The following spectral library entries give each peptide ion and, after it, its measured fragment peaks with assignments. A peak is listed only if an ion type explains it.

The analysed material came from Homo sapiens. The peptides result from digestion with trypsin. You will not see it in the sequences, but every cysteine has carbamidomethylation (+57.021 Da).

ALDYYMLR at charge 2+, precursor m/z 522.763
<peaks>
  add_peak(860.396, 100) "y6"
  add_peak(157.133, 61) "a2"
  add_peak(745.369, 44) "y5"
  add_peak(582.306, 24) "y4"
  add_peak(175.119, 18) "y1"
  add_peak(185.128, 16) "b2"
  add_peak(300.155, 10) "b3"
  add_peak(419.244, 8) "y3"
  add_peak(271.174, 7) "y2-NH3"
  add_peak(442.161, 6) "internal-DYY"
  add_peak(229.118, 5) "internal-LD"
  add_peak(251.103, 4) "internal-DY-CO"
  add_peak(973.476, 4) "y7"
  add_peak(402.216, 4) "y3-NH3"
  add_peak(288.203, 4) "y2"
  add_peak(201.123, 4) "internal-LD-CO"
  add_peak(158.092, 3) "y1-NH3"
  add_peak(279.095, 3) "internal-DY"
  add_peak(842.386, 3) "y6-H2O"
</peaks>
Reliability: 0.99

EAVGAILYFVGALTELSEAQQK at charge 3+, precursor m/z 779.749
<peaks>
  add_peak(690.340, 100) "y6"
  add_peak(1033.512, 98) "y9"
  add_peak(803.423, 81) "y7"
  add_peak(932.464, 50) "y8"
  add_peak(474.265, 38) "y4"
  add_peak(410.202, 35) "b5-H2O"
  add_peak(201.087, 34) "b2"
  add_peak(523.289, 33) "b6-H2O"
  add_peak(1274.663, 32) "y12"
  add_peak(1146.596, 31) "y10"
  add_peak(173.092, 27) "a2"
  add_peak(197.128, 25) "internal-LT-H2O"
  add_peak(817.449, 25) "b8"
  add_peak(654.388, 23) "b7"
  add_peak(339.165, 23) "b4-H2O"
  add_peak(386.204, 23) "y3-NH3"
  add_peak(1120.601, 22) "b11"
  add_peak(282.143, 21) "b3-H2O"
  add_peak(799.442, 20) "b8-H2O"
  add_peak(242.150, 20) "internal-GAI"
  add_peak(541.296, 20) "b6"
  add_peak(403.230, 20) "y3"
  add_peak(603.309, 19) "y5"
  add_peak(636.379, 18) "b7-H2O"
  add_peak(147.113, 17) "y1"
  add_peak(1063.569, 17) "b10"
  add_peak(201.123, 16) "internal-LS"
  add_peak(215.139, 16) "internal-LT"
  add_peak(428.211, 16) "b5"
  add_peak(964.516, 15) "b9"
  add_peak(258.146, 15) "y2-NH3"
  add_peak(231.096, 15) "internal-TE"
  add_peak(200.103, 15) "internal-AQ"
  add_peak(183.077, 14) "b2-H2O"
  add_peak(1217.650, 13) "y11"
  add_peak(275.170, 13) "y2"
  add_peak(914.459, 13) "y8-H2O"
  add_peak(228.134, 12) "internal-AVG"
  add_peak(1257.647, 11) "y12-H2O iso1"
  add_peak(187.144, 11) "internal-LT-CO"
  add_peak(1256.654, 10) "y12-H2O"
</peaks>
Reliability: 0.99

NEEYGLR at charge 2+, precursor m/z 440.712
<peaks>
  add_peak(508.289, 100) "y4"
  add_peak(175.119, 95) "y1"
  add_peak(637.330, 93) "y5"
  add_peak(345.225, 67) "y3"
  add_peak(216.098, 32) "a2"
  add_peak(766.374, 27) "y6"
  add_peak(244.096, 18) "b2"
  add_peak(158.093, 18) "y1-NH3"
  add_peak(226.083, 16) "b2-H2O"
  add_peak(288.203, 15) "y2"
  add_peak(227.066, 12) "b2-NH3"
</peaks>
Reliability: 0.99